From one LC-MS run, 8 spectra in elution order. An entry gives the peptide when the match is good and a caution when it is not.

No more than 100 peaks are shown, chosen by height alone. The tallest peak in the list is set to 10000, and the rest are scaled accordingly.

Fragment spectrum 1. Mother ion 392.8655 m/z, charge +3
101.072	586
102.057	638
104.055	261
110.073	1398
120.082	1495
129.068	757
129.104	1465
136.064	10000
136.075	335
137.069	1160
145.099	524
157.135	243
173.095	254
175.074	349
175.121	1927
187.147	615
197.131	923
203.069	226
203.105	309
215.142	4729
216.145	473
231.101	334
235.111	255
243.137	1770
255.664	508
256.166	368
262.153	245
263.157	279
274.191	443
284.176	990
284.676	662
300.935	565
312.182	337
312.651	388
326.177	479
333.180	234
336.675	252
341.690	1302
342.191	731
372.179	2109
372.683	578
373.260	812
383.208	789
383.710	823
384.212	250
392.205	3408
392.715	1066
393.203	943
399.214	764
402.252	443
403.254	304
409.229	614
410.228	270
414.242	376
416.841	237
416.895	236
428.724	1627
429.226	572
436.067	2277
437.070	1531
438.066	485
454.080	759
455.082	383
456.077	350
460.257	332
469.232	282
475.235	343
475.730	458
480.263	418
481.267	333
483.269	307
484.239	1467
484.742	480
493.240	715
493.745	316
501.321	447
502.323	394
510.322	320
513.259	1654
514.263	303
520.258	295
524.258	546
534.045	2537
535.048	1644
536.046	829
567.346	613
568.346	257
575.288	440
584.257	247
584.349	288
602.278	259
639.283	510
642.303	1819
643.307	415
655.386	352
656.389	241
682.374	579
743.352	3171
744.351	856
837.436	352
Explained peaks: none
Top candidate: unknown
Observed mass: 1175.575 Da

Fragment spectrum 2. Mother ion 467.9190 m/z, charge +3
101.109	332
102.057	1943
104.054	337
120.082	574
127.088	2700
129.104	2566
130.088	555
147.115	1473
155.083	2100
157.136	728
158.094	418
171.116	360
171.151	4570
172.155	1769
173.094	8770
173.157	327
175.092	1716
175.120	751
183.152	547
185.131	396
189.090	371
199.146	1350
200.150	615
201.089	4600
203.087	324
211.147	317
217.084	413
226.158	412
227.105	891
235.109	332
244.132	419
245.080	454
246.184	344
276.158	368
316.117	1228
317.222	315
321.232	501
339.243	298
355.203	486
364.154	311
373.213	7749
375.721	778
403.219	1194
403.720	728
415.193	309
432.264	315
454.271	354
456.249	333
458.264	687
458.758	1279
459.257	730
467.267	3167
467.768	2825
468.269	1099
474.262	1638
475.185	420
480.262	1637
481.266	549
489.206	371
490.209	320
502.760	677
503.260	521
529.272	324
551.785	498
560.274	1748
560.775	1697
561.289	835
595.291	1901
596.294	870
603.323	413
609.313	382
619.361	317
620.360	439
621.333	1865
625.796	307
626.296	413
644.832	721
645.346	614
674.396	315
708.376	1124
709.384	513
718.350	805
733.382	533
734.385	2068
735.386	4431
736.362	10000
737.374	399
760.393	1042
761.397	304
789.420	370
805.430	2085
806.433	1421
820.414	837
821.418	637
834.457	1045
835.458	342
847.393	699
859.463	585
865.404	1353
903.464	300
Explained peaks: none
Top candidate: not identified
Observed mass: 1400.735 Da

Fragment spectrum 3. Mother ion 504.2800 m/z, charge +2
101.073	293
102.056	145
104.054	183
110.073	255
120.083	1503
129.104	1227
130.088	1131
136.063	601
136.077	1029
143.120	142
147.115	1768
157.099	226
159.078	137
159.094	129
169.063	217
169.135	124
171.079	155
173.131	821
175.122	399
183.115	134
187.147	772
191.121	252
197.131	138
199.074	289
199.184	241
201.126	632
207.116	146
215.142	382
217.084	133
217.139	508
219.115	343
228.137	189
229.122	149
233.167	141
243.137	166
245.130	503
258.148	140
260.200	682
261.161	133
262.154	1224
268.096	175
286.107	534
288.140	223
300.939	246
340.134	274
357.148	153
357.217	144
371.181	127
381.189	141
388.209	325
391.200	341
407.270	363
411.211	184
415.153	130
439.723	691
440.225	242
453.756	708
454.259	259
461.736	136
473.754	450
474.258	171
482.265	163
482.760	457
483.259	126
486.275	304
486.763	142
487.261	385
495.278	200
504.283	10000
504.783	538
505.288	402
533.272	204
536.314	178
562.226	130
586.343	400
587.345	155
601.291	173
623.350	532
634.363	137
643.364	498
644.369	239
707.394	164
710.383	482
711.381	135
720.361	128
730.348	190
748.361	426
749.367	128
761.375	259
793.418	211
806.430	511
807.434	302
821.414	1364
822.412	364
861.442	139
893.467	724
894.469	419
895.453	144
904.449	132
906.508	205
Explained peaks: 102.056: Imm-E, 120.083: Imm-F, 129.104: y1-18, 130.088: y1-17, 147.115: y1, 258.148: b2, 407.270: y3, 495.278: parent-18(2+), 504.283: parent(2+), 504.783: parent(2+) M+1, 505.288: parent(2+) M+2, 536.314: y4, 601.291: b5, 861.442: b7
Top candidate: KEDVELFK
Assignment confidence: more likely than not, 65%
Observed mass: 1006.545 Da

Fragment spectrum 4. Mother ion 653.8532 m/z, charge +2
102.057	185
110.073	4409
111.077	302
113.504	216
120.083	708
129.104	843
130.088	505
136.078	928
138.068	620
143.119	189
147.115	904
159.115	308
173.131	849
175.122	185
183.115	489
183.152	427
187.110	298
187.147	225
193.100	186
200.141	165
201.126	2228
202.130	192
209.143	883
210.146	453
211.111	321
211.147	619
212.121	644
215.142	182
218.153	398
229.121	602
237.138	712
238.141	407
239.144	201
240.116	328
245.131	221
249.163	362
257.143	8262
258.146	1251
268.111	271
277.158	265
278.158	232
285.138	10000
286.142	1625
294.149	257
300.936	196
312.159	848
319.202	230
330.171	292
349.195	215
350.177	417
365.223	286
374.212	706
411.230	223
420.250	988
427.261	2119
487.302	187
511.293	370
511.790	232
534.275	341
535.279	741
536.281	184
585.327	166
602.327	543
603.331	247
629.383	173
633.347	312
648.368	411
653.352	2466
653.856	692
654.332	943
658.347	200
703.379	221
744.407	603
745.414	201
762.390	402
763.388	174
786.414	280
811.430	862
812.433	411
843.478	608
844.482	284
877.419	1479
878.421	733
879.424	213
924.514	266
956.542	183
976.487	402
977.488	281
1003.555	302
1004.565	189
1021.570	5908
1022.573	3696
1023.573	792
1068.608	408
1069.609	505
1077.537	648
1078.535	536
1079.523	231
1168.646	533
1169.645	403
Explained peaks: none
Top candidate: none found
Observed mass: 1305.692 Da

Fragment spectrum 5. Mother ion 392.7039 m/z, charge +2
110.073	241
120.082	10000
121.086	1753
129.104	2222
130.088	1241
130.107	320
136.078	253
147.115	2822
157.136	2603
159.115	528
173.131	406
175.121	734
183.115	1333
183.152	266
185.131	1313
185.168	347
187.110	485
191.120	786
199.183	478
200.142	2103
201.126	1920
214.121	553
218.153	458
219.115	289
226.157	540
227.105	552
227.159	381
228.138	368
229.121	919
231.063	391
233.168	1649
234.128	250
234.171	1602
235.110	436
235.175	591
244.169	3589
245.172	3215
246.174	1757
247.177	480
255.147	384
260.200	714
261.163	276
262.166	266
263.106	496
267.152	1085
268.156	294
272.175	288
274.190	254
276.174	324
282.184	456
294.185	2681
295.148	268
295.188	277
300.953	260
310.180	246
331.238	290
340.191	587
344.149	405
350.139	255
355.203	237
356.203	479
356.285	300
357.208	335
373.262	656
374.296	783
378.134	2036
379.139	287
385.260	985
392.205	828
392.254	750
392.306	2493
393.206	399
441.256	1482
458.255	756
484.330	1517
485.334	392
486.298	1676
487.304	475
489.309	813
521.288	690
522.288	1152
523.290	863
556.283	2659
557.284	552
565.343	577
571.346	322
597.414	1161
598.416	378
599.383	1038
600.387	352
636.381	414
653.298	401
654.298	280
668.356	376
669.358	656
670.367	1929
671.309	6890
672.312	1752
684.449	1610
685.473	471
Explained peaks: none
Top candidate: no confident match
Observed mass: 783.393 Da

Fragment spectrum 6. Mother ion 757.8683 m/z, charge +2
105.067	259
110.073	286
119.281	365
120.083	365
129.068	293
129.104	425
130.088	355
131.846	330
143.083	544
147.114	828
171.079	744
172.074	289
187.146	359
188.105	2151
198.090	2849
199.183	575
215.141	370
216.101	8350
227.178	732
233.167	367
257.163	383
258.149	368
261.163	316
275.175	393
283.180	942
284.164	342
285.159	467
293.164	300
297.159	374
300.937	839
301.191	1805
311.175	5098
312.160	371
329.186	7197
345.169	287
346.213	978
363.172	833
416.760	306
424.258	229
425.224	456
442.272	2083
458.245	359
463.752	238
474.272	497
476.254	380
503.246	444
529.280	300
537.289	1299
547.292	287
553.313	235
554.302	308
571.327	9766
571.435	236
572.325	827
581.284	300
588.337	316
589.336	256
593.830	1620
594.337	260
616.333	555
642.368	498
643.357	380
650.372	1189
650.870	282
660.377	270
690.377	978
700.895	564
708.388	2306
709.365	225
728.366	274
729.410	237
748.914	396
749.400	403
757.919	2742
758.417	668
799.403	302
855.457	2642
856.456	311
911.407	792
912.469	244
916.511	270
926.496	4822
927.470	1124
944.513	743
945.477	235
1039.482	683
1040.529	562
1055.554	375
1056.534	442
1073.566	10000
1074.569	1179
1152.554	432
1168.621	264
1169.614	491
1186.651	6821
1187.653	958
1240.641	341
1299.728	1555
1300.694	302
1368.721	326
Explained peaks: none
Top candidate: unknown
Observed mass: 1513.722 Da

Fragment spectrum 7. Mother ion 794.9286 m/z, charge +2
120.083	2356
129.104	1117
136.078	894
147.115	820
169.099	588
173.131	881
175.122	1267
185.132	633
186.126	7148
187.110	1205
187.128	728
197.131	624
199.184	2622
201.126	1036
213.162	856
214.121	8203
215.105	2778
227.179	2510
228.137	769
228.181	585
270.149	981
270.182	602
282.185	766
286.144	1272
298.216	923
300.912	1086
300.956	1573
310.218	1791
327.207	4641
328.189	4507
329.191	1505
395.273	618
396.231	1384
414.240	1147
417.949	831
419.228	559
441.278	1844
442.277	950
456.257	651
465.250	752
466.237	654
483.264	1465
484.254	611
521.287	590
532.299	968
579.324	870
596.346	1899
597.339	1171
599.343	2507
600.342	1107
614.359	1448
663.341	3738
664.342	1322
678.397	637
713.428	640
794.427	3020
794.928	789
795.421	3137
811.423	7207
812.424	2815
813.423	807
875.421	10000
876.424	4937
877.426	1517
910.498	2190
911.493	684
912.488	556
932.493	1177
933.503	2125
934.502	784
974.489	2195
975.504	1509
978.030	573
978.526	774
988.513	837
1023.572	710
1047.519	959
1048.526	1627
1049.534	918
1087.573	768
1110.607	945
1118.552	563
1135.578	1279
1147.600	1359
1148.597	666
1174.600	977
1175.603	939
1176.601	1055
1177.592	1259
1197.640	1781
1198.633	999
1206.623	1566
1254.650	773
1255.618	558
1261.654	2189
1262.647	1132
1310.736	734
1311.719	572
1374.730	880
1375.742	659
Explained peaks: none
Top candidate: no peptide assigned
Observed mass: 1587.843 Da

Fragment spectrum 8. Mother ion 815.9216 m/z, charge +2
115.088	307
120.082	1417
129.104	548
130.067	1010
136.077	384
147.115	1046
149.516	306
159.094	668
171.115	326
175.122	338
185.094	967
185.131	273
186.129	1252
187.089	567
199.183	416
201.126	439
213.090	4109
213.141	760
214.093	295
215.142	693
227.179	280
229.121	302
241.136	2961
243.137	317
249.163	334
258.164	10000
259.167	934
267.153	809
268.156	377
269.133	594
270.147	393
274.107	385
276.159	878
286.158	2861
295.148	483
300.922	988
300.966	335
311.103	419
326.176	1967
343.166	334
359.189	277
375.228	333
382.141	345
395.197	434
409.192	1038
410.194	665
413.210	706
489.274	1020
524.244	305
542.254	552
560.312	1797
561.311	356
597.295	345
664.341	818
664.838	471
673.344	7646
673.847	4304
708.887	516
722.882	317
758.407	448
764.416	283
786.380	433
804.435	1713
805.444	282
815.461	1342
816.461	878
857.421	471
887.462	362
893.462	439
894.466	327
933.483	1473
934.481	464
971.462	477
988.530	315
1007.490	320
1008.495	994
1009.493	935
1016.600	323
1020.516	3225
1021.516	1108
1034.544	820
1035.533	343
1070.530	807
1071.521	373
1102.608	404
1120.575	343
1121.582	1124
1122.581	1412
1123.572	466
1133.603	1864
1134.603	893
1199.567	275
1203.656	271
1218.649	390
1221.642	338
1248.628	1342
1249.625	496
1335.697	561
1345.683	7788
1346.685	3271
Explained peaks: none
Top candidate: no confident match
Observed mass: 1629.829 Da

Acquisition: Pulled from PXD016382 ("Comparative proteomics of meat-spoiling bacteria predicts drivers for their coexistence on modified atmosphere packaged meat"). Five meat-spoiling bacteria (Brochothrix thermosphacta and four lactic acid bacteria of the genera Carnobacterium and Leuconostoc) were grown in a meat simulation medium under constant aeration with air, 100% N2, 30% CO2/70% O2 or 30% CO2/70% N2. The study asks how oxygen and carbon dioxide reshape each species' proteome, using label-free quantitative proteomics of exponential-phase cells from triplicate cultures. Experimental condition: material: bacterial cells; medium: meat simulation medium; time: exponential growth phase. Proteins were digested with trypsin. MS instrument: Q Exactive HF-X | fragmentation: HCD.